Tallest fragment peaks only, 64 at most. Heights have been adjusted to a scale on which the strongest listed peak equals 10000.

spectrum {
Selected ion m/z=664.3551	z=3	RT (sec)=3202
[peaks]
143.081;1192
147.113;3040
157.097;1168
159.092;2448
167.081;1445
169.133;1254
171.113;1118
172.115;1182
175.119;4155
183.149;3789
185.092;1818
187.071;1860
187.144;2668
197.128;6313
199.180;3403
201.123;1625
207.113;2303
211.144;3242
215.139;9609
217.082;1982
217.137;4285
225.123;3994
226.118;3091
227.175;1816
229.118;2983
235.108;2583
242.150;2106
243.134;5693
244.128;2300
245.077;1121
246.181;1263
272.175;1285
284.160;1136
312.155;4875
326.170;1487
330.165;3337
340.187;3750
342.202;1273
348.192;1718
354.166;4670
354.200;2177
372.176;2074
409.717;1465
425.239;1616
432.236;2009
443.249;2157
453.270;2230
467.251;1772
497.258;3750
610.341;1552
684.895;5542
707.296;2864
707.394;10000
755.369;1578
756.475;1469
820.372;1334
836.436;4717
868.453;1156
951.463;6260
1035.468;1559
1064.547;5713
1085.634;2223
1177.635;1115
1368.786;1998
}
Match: ELELIDTIIDEPLGGAHR
Chance of being right: 99%
Close rivals: none close
Modifications: none | Chemical formula: C87H143N23O30 | Mass error: +3.2 ppm | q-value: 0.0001 | Source protein: Acetyl-coenzyme A carboxylase carboxyl transferase subunit alpha (accA, B6EJW4) | Residues: 260-277
Interpreted peaks:
175.119 → y1
215.139 → a2
225.123 → b2-H2O
243.134 → b2
312.155 → int. IDT-H2O
330.165 → int. IDT
340.187 → int. EPL
342.202 → int. LID
354.166 → b3-H2O
354.200 → y7++
372.176 → b3
409.717 → y8-H2O++
443.249 → int. LIDT
467.251 → b4-H2O
497.258 → y5
610.341 → y6
707.394 → y7
836.436 → y8
951.463 → y9
1064.547 → y10
1177.635 → y11

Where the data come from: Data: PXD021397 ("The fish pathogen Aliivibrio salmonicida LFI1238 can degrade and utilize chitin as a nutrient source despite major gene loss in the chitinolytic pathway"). The sample was prepared from Aliivibrio salmonicida LFI1238. Conditions of this sample: strain: LFI1238; medium: minimal medium with 1% beta-chitin as sole carbon source; time: mid-exponential phase. Proteolysis: trypsin. The peptide ions were fragmented by HCD; the mass spectrometer was Q Exactive.